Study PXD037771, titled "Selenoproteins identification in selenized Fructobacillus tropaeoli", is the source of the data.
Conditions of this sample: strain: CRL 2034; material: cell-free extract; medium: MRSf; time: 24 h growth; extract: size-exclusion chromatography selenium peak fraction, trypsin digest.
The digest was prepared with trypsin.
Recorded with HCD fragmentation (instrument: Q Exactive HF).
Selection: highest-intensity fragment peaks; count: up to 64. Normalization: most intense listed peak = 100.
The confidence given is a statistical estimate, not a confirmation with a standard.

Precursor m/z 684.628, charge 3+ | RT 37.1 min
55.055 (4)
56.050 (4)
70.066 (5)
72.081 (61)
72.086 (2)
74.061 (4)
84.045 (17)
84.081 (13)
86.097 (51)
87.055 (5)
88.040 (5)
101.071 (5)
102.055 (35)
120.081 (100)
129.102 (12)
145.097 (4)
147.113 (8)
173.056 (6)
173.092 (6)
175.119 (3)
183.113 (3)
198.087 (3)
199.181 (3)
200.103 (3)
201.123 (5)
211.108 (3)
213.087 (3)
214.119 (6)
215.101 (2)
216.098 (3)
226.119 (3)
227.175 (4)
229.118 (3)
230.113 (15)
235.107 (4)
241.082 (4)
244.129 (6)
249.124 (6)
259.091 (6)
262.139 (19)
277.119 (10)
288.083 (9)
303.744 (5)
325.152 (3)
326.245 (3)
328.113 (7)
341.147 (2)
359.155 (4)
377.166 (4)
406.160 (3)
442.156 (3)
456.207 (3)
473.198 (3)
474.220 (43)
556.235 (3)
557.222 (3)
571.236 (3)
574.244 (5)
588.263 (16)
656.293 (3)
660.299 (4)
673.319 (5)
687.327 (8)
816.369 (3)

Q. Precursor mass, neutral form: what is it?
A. Multiplying (m/z − 1.00728) by 3 gives a neutral mass of 2050.862 Da.

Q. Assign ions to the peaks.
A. 147.113 [y1 +K] | 74.061 [y1²⁺] | 262.139 [y2 +D] | 377.166 [y3 +D] | 474.220 [y4 +P] | 588.263 [y5 +N] | 687.327 [y6 +V] | 816.369 [y7 +E] | 244.129 [b2 +KD] | 359.155 [b3 +D] | 473.198 [b4 +N] | 574.244 [b5 +T] | 673.319 [b6 +V] | 129.102 [y1-H2O] | 456.207 [y4-H2O] | 571.236 [y5-NH3] | 226.119 [b2-H2O] | 341.147 [b3-H2O] | 556.235 [b5-H2O] | 557.222 [b5-NH3] | 656.293 [b6-NH3] | 173.056 [DG internal] | 183.113 [TV-H2O internal] | 198.087 [NT-H2O internal] | 201.123 [TV internal] | 211.108 [EV-H2O internal] | 213.087 [PD internal] | 214.119 [VN internal] | 215.101 [VD internal] | 216.098 [NT internal] | 229.118 [EV internal] | 241.082 [EE-H2O internal] | 249.124 [FE-CO internal] | 259.091 [EE internal] | 277.119 [FE internal] | 288.083 [DGD internal] | 328.113 [PDD internal] | 406.160 [FEE internal] | 442.156 [NPDD internal] | 70.066 [immonium P] | 72.081 [immonium V] | 84.045 [immonium E-H2O] | 84.081 [immonium K-NH3] | 87.055 [immonium N] | 88.040 [immonium D] | 102.055 [immonium E] | 120.081 [immonium F]

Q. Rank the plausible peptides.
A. KDDNTVDGDFEEVNPDDK
Confidence in the match: 99%
Alternatives: none

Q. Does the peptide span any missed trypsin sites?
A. Missed cleavages: 1; C-terminal to K1.

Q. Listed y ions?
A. y1, y2, y3, y4, y5, y6 and y7.

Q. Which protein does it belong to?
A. Chaperone protein DnaK (dnaK, A0ABN9YJH5), residues 597 to 614.

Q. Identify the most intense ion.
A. Assignment for m/z 120.081: immonium F, i.e. the immonium ion of phenylalanine.